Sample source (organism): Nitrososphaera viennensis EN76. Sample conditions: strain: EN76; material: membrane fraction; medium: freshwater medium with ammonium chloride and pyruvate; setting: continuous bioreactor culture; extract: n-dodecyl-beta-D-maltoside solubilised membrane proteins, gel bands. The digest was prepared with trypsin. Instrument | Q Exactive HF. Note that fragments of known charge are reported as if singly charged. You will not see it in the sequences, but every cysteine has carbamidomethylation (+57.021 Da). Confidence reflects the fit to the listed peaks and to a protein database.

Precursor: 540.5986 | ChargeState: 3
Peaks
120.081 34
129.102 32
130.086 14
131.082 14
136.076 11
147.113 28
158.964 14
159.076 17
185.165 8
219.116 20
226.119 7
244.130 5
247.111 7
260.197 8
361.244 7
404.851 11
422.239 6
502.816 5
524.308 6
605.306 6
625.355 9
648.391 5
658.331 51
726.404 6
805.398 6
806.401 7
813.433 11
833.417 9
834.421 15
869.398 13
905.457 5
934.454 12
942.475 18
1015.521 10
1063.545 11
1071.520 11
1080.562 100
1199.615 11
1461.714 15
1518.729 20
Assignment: TGFDKEESTTYTIK [0.99]
Modified residues: none
Precursor error: +0.8 ppm
From protein: Uncharacterized protein (NVIE_028890, A0A060HPV5)
Residues: 73-86
Taxon: Nitrososphaera viennensis
Precursor neutral mass: 1618.774 Da
Identified fragments:
- 120.081: imm F
- 129.102: y1-H2O
- 130.086: y1-NH3
- 131.082: a2
- 136.076: imm Y
- 147.113: y1
- 159.076: b2
- 260.197: y2
- 361.244: y3
- 524.308: y4
- 625.355: y5
- 726.404: y6
- 813.433: y7
- 942.475: y8
- 1071.520: y9
- 1199.615: y10
- 1461.714: y12
- 1518.729: y13